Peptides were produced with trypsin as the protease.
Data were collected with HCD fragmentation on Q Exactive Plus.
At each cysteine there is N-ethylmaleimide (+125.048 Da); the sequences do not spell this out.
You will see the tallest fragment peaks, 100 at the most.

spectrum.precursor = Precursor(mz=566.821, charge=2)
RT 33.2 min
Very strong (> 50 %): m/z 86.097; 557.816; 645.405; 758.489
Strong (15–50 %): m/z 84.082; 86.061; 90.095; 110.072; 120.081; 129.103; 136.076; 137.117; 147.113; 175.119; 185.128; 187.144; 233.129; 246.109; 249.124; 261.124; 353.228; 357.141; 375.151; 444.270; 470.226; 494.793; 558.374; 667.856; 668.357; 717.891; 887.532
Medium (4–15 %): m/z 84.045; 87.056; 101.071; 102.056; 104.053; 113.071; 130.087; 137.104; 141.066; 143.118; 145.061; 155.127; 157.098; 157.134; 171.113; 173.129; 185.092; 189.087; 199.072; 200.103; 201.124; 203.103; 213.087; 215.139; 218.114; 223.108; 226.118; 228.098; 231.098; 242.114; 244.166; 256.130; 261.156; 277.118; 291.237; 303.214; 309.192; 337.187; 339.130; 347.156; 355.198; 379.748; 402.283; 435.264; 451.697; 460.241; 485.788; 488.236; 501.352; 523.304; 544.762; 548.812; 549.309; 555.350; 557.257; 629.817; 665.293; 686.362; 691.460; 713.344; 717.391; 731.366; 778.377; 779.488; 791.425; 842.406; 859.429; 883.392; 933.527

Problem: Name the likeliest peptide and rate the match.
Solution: {"SGTELSGVVKR": "99%"}

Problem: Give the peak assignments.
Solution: 84.045 -> E-18 immonium; 84.082 -> K-17 immonium; 86.097 -> L/I immonium; 102.056 -> E immonium; 129.103 -> int(GV-28); 145.061 -> b2; 157.098 -> int(GV); 173.129 -> int(LS-28); 175.119 -> y1; 201.124 -> int(LS); 203.103 -> int(TE-28); 213.087 -> int(TE-18); 218.114 -> a3; 228.098 -> b3-18; 231.098 -> int(TE); 246.109 -> b3; 303.214 -> y2; 347.156 -> a4; 357.141 -> b4-18; 375.151 -> b4; 379.748 -> y7(2+); 402.283 -> y3; 435.264 -> y8-18(2+); 444.270 -> y8(2+); 460.241 -> a5; 470.226 -> b5-18; 485.788 -> y9-18(2+); 488.236 -> b5; 494.793 -> y9(2+); 501.352 -> y4; 523.304 -> y10(2+); 557.257 -> b6-18; 557.816 -> prec-18(2+); 558.374 -> y5; 645.405 -> y6; 713.344 -> b8-18; 758.489 -> y7; 887.532 -> y8

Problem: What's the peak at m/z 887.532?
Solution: m/z 887.532 is due to y8, that is, the last 8 residues (ELSGVVKR), charge 1+.

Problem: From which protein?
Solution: NADPH-dependent diflavin oxidoreductase 1 (CG13667-RB, D0IQG3), residues 418 to 428; the same sequence is also encoded elsewhere (other genes: 2).

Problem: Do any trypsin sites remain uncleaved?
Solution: Number missed: 1, directly after K10.

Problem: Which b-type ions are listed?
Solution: b2, b3, b4 and b5.